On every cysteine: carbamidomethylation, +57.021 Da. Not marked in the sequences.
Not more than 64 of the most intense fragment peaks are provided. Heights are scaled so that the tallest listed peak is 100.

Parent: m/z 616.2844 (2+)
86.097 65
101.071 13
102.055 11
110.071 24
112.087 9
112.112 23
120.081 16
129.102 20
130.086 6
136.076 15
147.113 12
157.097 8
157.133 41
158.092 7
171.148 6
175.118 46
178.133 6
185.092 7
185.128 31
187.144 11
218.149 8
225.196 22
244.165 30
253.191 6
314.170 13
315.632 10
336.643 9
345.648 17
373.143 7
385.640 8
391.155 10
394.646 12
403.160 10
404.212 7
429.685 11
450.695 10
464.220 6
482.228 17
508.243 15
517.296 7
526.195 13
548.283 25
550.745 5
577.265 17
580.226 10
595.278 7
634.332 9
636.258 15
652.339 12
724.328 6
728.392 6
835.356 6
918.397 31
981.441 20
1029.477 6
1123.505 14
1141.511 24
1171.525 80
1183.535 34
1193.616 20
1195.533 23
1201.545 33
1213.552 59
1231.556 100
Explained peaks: 86.097: immonium L/I; 102.055: immonium E; 112.087: immonium R-NH3; 136.076: immonium Y; 157.133: a2; 158.092: y1-NH3; 175.118: y1; 185.128: b2; 314.170: b3; 394.646: y6-NH3++; 403.160: y6++; 450.695: y7-H2O++; 548.283: y4-NH3; 580.226: b5; 634.332: y5-H2O; 652.339: y5; 918.397: y7; 1231.556: parent
Best match: ALELDSNLYR plus a calcium ion in place of two protons (+37.947 Da), site not determined, 90%
Protein match: Myosin-9 (Myh9, Q62812)
Location: 746-755
Species: Rattus norvegicus
Measured neutral mass: 1230.554 Da

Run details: The biological source of the sample is Rattus norvegicus. The digestion used trypsin. Analysis was carried out on Q Exactive. Fragment peaks have been charge-reduced to 1+ wherever their charge could be determined.